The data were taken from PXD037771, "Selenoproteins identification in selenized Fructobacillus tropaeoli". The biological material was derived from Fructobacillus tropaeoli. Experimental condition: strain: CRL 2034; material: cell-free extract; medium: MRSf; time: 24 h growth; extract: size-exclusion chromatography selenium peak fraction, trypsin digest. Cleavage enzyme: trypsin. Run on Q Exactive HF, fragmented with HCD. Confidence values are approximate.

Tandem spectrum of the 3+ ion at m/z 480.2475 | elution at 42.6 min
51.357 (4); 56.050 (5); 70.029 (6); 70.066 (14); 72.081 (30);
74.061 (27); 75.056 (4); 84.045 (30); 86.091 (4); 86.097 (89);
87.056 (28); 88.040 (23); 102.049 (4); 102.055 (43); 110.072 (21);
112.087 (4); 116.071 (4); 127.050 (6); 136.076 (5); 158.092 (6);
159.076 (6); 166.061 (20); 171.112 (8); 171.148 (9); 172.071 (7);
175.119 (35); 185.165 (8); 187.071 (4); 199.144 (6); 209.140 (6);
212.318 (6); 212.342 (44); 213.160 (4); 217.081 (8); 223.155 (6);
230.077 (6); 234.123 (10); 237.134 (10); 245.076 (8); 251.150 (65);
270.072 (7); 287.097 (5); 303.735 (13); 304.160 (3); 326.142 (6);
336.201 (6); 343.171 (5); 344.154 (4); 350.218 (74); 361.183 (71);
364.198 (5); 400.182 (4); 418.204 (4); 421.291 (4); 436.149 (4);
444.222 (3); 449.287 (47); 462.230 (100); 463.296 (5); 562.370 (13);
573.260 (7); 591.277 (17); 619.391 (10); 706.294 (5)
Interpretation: IHVVLGNDETGER (confident)
Mods: none | Mass error: -0.4 ppm | Matched intensity: 83% | Backbone bonds with an ion: 11 of 12 | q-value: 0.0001 | Protein match: Large ribosomal subunit protein bL33 (rpmG, A0A3F3GWC4) | Location: 3-15 | Observed mass: 1437.721 Da | Order taken from the database: I1-H2
Fragment ions:
imm V	72.08
imm T	74.06
imm E-H2O	84.05
imm L/I	86.10
imm N	87.06
imm D	88.04
imm E	102.06
imm H	110.07
imm R-NH3	112.09
y1-NH3	158.09
internal TG	159.08
internal LG	171.11
internal VV-CO	171.15
internal GN	172.07
y1	175.12
internal VL-CO	185.17
internal GE	187.07
internal VV	199.14
internal HV-CO	209.14
internal VL	213.16
internal DE-CO	217.08
a2	223.16
internal ND	230.08
internal HV	237.13
internal DE	245.08
b2	251.15
internal GND	287.10
y2	304.16
internal HVV	336.20
y3-H2O	343.17
y3-NH3	344.15
b3	350.22
y3	361.18
internal LGND	400.18
a4	421.29
y4-H2O	444.22
b4	449.29
y4	462.23
b5	562.37
y5-H2O	573.26
y5	591.28
b6	619.39
y6	706.29